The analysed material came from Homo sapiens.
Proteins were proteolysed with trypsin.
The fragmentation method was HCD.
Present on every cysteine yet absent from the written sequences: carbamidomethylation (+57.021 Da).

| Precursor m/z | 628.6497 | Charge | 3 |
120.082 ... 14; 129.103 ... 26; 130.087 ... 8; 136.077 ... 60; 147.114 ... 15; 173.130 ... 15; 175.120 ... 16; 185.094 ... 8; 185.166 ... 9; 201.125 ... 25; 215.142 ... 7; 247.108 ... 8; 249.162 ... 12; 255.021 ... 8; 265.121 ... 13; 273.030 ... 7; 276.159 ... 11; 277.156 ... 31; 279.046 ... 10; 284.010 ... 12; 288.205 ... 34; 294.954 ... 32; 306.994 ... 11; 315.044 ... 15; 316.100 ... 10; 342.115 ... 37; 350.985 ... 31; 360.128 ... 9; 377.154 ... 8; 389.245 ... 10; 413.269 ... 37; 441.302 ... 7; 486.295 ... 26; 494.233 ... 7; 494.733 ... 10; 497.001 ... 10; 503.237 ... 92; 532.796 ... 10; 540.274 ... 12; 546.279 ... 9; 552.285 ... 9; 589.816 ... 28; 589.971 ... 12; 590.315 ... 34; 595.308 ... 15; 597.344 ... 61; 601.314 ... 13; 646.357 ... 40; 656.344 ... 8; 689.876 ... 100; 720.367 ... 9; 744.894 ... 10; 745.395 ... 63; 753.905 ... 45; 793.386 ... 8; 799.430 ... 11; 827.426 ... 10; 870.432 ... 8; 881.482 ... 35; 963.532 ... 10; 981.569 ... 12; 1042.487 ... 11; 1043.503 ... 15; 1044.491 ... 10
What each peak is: {"y1": 147.114, "y2": 276.159, "y3": 389.245, "y9²⁺": 532.796, "y10²⁺": 589.816, "y11²⁺": 646.357, "y12²⁺": 689.876, "y13²⁺": 753.905, "y14²⁺": 827.426, "y1-H2O": 129.103, "y1-NH3": 130.087, "y13-H2O²⁺": 744.894, "y13-NH3²⁺": 745.395, "b3-H2O": 360.128, "int TM[+15.9949]Q": 377.154, "Y immonium": 136.077, "y10²⁺ iso1": 590.315}
Shortlist:
#1 ETM[+15.9949]QSLNDRLAGYLEK (prob. 0.99)
Modified residues: oxidation on M3; Molecular formula: C79H130N22O29S; Calculated mass: 1882.9095 Da; Matched intensity: 37%